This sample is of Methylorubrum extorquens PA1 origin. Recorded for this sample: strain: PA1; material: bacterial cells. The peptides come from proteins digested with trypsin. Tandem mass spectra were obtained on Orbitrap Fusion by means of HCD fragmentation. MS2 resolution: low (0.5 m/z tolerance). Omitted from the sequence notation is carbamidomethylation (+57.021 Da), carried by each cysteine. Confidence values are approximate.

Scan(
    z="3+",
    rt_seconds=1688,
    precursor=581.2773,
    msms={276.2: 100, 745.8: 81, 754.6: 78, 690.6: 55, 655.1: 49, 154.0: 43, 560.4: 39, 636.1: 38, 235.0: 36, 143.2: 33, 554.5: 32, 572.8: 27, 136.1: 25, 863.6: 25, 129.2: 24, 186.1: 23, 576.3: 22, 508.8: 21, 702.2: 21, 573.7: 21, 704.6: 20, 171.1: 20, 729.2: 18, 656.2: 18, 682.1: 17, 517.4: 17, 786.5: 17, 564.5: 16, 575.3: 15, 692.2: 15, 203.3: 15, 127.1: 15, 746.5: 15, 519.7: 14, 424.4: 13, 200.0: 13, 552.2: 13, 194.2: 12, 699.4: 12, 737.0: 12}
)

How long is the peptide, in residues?
15 amino acid residues.

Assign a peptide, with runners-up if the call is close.
SM[+15.9949]QAYEQALKGQDTR
Certainty: 99%

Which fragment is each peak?
276.2 is y2, 576.3 is y5, 704.6 is y6, 508.8 is y9++, 655.1 is y11++, 690.6 is y12++, 754.6 is y13++, 235.0 is b2, 519.7 is b9++, 564.5 is y10-H2O++, 136.1 is immonium Y